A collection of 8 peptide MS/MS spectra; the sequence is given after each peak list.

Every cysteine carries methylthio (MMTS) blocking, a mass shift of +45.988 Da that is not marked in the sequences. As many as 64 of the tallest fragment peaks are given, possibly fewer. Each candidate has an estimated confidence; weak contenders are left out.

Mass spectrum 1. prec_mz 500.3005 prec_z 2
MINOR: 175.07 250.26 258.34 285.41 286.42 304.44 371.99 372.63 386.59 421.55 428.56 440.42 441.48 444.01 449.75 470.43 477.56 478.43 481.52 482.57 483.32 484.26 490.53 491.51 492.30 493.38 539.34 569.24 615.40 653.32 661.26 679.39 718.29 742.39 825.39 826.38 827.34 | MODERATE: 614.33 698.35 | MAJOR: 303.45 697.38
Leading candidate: TGVKPVDKR [secure, 99%]
Elemental formula: C43H78N14O13
Matched intensity: 54%
Matched peaks: 175.07 y1+, 614.33 y5+, 615.40 y5+ isotope, 679.39 b7-H2O+, 697.38 b7+, 698.35 b7+ isotope, 742.39 y6+, 825.39 b8+, 826.38 b8+ isotope

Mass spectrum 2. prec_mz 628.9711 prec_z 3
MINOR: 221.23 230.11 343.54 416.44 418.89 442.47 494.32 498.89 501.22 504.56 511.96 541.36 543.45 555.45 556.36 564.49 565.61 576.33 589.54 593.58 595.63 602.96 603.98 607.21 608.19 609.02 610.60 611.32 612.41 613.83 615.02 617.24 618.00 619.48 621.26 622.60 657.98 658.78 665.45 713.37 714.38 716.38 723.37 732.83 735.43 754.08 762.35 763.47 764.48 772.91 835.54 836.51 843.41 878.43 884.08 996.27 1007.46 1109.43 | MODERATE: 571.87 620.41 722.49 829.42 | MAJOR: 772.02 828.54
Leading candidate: TQIVEYEADSEGYKPR [secure, 99%]
Elemental formula: C82H125N21O30
Matched intensity: 55%
Matched peaks: 230.11 b2+, 511.96 y9++, 576.33 y10++, 620.41 y5+, 621.26 y5+ isotope, 657.98 y11++, 713.37 y12-H2O++, 722.49 y12++, 772.02 y13++, 828.54 y14++

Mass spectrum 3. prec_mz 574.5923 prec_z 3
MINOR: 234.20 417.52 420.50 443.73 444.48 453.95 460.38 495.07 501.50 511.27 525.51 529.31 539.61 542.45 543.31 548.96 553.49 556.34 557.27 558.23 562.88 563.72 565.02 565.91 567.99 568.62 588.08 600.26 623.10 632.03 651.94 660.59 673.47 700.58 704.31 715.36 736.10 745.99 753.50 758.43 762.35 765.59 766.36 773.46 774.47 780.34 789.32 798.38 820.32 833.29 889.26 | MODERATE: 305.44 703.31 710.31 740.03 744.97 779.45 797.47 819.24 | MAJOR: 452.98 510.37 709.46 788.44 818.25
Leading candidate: SRSEQDDAAGREDASK [secure, 99%]
Elemental formula: C65H108N24O31
Matched intensity: 58%
Matched peaks: 234.20 y2+, 452.98 y9++, 510.37 y10++, 703.31 b6+, 704.31 b6+ isotope, 709.46 b13++, 740.03 y14++, 744.97 b14++, 762.35 y7+, 779.45 b15-H2O++, 788.44 b15++, 818.25 b7+ or y15++, 833.29 y8+, 889.26 b8+

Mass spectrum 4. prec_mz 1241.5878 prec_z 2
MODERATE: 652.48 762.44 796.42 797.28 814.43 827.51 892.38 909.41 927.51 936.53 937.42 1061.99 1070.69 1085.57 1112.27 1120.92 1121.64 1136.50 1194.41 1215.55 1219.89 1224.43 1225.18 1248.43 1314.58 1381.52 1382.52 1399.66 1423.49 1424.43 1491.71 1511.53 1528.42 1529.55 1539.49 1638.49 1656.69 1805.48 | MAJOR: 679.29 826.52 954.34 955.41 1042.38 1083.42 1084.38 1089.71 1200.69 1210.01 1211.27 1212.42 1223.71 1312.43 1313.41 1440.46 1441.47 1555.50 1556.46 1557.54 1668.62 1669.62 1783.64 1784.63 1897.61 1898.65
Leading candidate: IQTIENDLDQTQEQFM(+15.99)QVSAK [secure, 99%]
Elemental formula: C104H168N28O40S
Matched intensity: 65%
Matched peaks: 679.29 y6+, 796.42 b7-H2O+, 814.43 b7+, 892.38 y15++, 909.41 b8-H2O+, 927.51 b8+, 954.34 y8+, 955.41 y8+ isotope, 1042.38 b9+, 1070.69 y18++, 1083.42 y9+, 1084.38 y9+ isotope, 1120.92 y19++, 1194.41 y10-NH3+, 1211.27 y10+, 1212.42 y10+ isotope, 1312.43 y11+, 1313.41 y11+ isotope, 1381.52 b12-H2O+, 1382.52 b12-NH3+, 1399.66 b12+, 1423.49 y12-NH3+, 1440.46 y12+, 1441.47 y12+ isotope, 1511.53 b13-NH3+, 1528.42 b13+, 1529.55 b13+ isotope, 1555.50 y13+, 1556.46 y13+ isotope, 1638.49 b14-H2O+, 1656.69 b14+, 1668.62 y14+, 1783.64 y15+, 1784.63 y15+ isotope, 1897.61 y16+, 1898.65 y16+ isotope

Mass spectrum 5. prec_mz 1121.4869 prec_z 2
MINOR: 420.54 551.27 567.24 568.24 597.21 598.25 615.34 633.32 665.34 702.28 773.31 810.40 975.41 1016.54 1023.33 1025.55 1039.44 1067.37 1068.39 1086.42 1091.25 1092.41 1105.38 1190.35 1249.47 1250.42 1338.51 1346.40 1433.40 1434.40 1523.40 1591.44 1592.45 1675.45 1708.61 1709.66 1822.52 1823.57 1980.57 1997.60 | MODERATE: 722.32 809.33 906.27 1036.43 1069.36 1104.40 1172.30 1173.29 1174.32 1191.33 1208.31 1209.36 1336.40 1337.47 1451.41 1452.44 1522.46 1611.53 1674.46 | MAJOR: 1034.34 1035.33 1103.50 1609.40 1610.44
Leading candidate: SSTGSNVSADSQSPQSGNMSASR [secure, 99%]
Elemental formula: C84H140N30O40S
Matched intensity: 61%
Matched peaks: 551.27 y5+, 722.32 y7+, 773.31 b9-H2O+, 809.33 y8+, 810.40 y8+ isotope, 906.27 b10+, 1034.34 y10+, 1035.33 y10+ isotope, 1190.35 b13-H2O+, 1191.33 b13-NH3+, 1208.31 b13+, 1209.36 b13+ isotope, 1249.47 y12+, 1250.42 y12+ isotope, 1336.40 y13+, 1337.47 y13+ isotope, 1433.40 b15+, 1451.41 y14+, 1452.44 y14+ isotope, 1522.46 y15+, 1523.40 y15+ isotope, 1591.44 y16-H2O+, 1609.40 y16+, 1610.44 y16+ isotope, 1674.46 b18-NH3+, 1675.45 b18-NH3+ isotope, 1708.61 y17+, 1709.66 y17+ isotope, 1980.57 b21+

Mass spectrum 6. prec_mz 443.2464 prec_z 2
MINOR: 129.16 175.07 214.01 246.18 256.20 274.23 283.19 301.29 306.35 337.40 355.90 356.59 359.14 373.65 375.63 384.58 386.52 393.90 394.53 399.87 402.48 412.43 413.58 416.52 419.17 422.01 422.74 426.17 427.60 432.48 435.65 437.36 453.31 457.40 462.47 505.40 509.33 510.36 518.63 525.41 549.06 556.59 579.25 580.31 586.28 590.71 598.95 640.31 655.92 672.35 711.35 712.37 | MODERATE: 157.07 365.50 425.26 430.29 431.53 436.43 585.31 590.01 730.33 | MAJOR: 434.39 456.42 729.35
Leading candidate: GVGSEPIAR [probable, 90%]
Elemental formula: C37H64N12O13
Matched intensity: 64%
Matched peaks: 129.16 a2+, 157.07 b2+, 175.07 y1+, 214.01 b3+, 359.14 y3+, 365.50 y7++, 430.29 b5+, 434.39 precursor-H2O++, 456.42 y4+, 457.40 y4+ isotope, 585.31 y5+, 586.28 y5+ isotope, 672.35 y6+, 729.35 y7+, 730.33 y7+ isotope

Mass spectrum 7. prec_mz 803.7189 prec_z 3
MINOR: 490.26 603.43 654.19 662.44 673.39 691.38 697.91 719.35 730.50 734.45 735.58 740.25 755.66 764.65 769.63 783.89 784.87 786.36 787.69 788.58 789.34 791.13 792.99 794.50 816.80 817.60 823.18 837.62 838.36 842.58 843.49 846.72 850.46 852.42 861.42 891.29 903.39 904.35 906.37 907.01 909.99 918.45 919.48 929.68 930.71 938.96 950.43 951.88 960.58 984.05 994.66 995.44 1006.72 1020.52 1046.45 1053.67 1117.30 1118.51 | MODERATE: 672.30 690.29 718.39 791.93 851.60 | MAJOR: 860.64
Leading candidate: TATEMGVPAQETFQTVDLWER [secure, 99%]
Elemental formula: C105H161N27O36S
Matched intensity: 55%
Matched peaks: 490.26 y3+, 603.43 y4+, 672.30 b7-H2O+, 673.39 b7-H2O+ isotope, 690.29 b7+, 691.38 b7+ isotope, 718.39 y5+, 719.35 y5+ isotope, 837.62 b16-H2O++, 851.60 y14-H2O++, 860.64 y14++, 918.45 y7+, 929.68 y16-H2O++, 960.58 b18++

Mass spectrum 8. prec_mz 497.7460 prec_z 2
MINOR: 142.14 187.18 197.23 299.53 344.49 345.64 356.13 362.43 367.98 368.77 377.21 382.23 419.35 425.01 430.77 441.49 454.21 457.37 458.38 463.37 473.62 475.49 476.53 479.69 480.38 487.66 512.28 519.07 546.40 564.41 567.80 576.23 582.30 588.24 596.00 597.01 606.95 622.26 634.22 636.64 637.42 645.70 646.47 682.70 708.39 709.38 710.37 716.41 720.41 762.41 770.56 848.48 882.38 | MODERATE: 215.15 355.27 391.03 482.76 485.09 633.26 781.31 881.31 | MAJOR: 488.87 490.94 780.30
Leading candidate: ITFGGENEK [secure, 99%]
Elemental formula: C43H67N11O16
Matched intensity: 60%
Matched peaks: 187.18 a2+, 215.15 b2+, 391.03 y7++, 419.35 b4+, 488.87 precursor-H2O++, 576.23 y5+, 633.26 y6+, 634.22 y6+ isotope, 780.30 y7+, 781.31 y7+ isotope, 848.48 b8+, 881.31 y8+, 882.38 y8+ isotope

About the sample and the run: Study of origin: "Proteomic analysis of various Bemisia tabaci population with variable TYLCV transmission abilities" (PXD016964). Species of origin: Bemisia tabaci. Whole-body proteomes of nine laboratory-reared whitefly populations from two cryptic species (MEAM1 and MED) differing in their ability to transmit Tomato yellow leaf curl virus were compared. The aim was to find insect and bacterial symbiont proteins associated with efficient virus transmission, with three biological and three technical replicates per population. The sample: material: whole adult insects; medium: cotton seedlings. Digest: trypsin. Measurements were performed with LTQ Orbitrap Velos as the instrument. Fragment masses are of low resolution, good to about 0.5 m/z.